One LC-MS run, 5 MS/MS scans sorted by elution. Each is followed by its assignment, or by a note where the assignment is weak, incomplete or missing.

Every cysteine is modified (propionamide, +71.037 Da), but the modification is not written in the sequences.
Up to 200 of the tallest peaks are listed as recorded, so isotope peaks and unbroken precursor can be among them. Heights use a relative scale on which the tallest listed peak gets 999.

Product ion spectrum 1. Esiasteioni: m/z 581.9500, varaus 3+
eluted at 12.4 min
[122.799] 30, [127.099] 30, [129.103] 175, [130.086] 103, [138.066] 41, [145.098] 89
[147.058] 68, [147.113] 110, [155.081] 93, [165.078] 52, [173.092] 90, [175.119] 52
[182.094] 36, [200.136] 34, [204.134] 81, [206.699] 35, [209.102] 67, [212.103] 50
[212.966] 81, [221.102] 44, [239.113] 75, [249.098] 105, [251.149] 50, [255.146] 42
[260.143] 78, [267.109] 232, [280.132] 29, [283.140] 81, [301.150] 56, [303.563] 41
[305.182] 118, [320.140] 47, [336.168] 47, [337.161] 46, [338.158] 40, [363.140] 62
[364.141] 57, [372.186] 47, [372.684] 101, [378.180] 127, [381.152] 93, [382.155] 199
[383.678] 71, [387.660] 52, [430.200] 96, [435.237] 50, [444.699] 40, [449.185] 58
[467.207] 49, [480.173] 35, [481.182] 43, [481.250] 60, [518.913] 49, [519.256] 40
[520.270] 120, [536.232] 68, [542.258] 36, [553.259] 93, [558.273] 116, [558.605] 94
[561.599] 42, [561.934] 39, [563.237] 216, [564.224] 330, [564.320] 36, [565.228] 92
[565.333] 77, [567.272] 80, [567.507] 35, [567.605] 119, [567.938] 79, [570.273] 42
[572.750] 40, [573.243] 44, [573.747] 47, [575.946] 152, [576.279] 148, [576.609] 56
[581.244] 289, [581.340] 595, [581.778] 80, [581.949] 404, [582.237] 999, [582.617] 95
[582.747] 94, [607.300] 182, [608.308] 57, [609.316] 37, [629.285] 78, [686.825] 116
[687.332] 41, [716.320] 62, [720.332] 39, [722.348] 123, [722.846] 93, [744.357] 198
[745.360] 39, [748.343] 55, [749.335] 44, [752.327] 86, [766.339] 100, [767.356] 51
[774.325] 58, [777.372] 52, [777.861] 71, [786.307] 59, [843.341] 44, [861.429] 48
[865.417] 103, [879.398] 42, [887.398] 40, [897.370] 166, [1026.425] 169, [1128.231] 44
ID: ATQAHENIIHSSGATGK, carrying a sodium ion in place of a proton (+21.982 Da) at an undetermined site [highly likely]
Peak annotations: 147.11 y1 | 204.13 y2 | 305.18 y3 | 520.27 y6 | 607.30 y7 | 744.36 y8 | 372.68 y8^2 | 686.83 y13^2 | 722.35 y14^2 | 558.27 y16^3 | 173.09 b2 | 301.15 b3 | 372.19 b4 | 387.66 b7^2 | 887.40 b8 | 720.33 b14^2 | 129.10 y1-18 | 130.09 y1-17 | 777.37 y15-18^2 | 777.86 y15-17^2 | 155.08 b2-18 | 283.14 b3-18 | 145.10 a2 | 575.95 prec-18^3 | 581.95 prec^3 | 337.16 internal-QAH | 558.61 y16^3+i | 576.28 prec-18^3+i | 576.61 prec-18^3+2i | 608.31 y7+i | 609.32 y7+2i | 687.33 y13^2+i | 722.85 y14^2+i | 745.36 y8+i

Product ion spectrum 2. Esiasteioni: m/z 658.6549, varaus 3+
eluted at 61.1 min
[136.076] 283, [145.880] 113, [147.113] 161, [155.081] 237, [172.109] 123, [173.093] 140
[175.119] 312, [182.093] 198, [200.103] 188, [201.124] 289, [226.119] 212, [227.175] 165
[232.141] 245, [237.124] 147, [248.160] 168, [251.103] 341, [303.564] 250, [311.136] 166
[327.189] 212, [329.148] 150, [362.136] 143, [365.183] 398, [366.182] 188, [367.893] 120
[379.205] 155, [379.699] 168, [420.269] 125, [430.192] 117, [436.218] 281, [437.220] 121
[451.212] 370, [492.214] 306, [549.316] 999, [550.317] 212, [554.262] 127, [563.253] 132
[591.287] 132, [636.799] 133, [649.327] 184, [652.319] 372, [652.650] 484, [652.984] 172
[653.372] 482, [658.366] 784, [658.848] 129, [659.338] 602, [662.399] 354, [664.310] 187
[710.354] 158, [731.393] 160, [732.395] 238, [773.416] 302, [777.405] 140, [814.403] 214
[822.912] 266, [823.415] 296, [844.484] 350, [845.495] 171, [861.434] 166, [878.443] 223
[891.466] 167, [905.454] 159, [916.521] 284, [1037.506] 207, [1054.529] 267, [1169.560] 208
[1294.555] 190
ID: QAEPQLHDYNDLGLFGR at M+1 [almost certain]
PTMs: none
Matched intensity: 46%
Peak annotations: 175.12 y1 | 232.14 y2 | 379.21 y3 | 549.32 y5 | 662.40 y6 | 891.47 y8 | 1054.53 y9 | 1169.56 y10 | 710.35 y12^2 | 822.91 y14^2 | 200.10 b2 | 329.15 b3 | 554.26 b5 | 1037.51 y9-17 | 814.40 y14-17^2 | 182.09 b2-18 | 311.14 b3-18 | 649.33 b6-18 | 451.21 b8-18^2 | 1294.56 b11-17 | 172.11 a2 | 652.32 prec-18^3 | 226.12 internal-PQ | 591.29 internal-PQLHD | 136.08 immonium Y | 550.32 y5+i | 652.65 prec-18^3+i | 652.98 prec-18^3+2i | 823.42 y14^2+i

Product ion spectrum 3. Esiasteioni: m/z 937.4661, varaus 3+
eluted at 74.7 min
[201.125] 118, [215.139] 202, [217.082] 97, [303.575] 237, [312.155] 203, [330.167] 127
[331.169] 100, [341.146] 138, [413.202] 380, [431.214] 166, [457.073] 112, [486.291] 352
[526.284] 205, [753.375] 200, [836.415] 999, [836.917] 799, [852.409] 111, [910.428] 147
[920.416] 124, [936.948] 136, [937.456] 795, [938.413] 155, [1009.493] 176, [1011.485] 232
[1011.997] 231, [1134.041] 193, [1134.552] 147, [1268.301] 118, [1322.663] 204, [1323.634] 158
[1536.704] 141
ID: DTLTISGTPEVTCVVVDVGHDDPE[+14.0157]VK [about even]
Peak annotations: 486.29 y4 | 910.43 y8 | 1009.49 y9 | 1322.66 y12 | 1011.49 y18^2 | 1134.04 y21^2 | 217.08 b2 | 330.17 b3 | 431.21 b4 | 312.16 b3-18 | 413.20 b4-18 | 526.28 b5-18 | 1323.63 b25-18^2 | 201.13 internal-IS | 215.14 internal-TL | 1134.55 y21^2+i

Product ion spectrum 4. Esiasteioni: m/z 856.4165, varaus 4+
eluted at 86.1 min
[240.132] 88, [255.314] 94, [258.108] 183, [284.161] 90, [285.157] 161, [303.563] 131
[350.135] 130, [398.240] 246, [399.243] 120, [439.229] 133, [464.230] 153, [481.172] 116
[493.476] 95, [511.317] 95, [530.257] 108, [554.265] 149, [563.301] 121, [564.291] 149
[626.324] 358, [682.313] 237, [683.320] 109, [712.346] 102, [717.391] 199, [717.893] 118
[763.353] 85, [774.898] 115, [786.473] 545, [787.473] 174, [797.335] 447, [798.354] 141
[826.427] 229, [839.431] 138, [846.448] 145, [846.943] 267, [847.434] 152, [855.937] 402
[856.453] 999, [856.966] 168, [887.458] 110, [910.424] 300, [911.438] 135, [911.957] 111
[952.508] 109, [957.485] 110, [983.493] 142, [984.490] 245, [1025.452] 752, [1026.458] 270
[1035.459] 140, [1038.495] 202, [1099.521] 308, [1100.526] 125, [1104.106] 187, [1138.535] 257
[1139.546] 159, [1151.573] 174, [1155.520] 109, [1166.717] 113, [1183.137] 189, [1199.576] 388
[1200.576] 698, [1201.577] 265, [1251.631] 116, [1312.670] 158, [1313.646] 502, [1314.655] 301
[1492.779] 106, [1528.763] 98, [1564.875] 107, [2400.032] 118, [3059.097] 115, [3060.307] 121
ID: AADPVSPLLHELTFQ[+0.9840]AMAYDLLDIDQDTYR [about even]
Peak annotations: 439.23 y3 | 554.27 y4 | 682.31 y5 | 797.34 y6 | 910.42 y7 | 1025.45 y8 | 1138.54 y9 | 1251.63 y10 | 626.32 y10^2 | 258.11 b3 | 846.45 b16^2 | 911.96 b17^2 | 1313.65 b24^2 | 284.16 internal-PVS | 350.14 internal-AYD | 481.17 internal-MAYD | 683.32 y5+i | 846.94 b16^2+i | 1026.46 y8+i | 1139.55 y9+i

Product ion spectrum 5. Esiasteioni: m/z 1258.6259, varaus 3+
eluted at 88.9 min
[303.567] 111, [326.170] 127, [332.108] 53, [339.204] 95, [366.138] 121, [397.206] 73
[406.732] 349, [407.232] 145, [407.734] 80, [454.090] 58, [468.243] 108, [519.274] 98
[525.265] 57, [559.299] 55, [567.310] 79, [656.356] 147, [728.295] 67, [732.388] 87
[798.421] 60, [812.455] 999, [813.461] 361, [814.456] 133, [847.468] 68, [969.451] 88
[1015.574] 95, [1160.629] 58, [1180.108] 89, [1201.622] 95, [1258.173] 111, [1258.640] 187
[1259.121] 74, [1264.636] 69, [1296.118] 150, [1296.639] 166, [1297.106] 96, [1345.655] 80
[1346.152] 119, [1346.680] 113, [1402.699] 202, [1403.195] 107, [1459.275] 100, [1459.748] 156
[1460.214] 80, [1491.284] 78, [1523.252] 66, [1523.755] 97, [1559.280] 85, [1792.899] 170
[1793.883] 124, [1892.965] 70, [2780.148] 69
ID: DSEPDLAQLLVDQIYENAM[+15.9949]ITAGLIDDPRPMVGR at M+2 [about even]
Peak annotations: 559.30 y5 | 812.46 y7 | 406.73 y7^2 | 1296.12 y23^2 | 1345.66 y24^2 | 332.11 b3 | 728.30 b7 | 969.45 b9 | 1296.64 b12 | 326.17 internal-PDL | 397.21 internal-PDLA | 525.27 internal-PDLAQ | 407.23 y7^2+i | 407.73 y7^2+2i | 813.46 y7+i | 1346.15 y24^2+i

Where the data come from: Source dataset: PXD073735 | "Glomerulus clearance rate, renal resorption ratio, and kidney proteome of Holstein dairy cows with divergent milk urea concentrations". Species: Bos taurus. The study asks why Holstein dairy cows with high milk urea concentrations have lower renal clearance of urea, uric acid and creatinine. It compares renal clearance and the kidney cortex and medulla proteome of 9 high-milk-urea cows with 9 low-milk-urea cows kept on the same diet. Experimental condition: strain: German Holstein; material: kidney cortex and medulla; medium: total mixed ration, 15% crude protein. Protein cleavage by trypsin. The instrument was Q Exactive HF.